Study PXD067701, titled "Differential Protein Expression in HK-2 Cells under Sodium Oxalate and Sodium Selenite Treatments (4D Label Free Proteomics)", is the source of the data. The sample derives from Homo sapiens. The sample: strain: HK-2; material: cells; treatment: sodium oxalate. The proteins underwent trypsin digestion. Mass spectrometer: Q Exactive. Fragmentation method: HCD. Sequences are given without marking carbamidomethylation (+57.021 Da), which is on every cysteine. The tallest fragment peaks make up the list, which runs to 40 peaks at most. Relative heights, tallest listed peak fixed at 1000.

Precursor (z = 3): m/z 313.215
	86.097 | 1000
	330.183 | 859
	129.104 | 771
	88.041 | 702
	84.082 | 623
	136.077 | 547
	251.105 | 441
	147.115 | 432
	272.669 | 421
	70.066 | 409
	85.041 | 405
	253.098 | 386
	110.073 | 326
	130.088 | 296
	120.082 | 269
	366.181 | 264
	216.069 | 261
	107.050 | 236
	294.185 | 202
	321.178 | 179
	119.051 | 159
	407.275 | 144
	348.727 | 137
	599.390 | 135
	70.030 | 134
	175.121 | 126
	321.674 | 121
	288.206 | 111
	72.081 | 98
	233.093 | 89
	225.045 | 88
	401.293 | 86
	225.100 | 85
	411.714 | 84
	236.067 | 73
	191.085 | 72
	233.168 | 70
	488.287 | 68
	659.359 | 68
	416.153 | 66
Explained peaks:
| m/z | ion |
|---|---|
| 70.066 | Imm-P |
| 84.082 | Imm-K-NH3 |
| 86.097 | Imm-L/I |
| 175.121 | y1 |
| 288.206 | y2 |
| 348.727 | y6(2+) |
| 401.293 | y3 |
| 599.390 | y5 |
Proposed sequence: IKPPTILR (confidence 85%)
Mods: none
Formula: C44H80N12O10
Calculated monoisotopic mass: 936.6120 Da
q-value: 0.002
Observed mass: 936.623 Da
Stretches of unproven order: I1-K2, P4-T5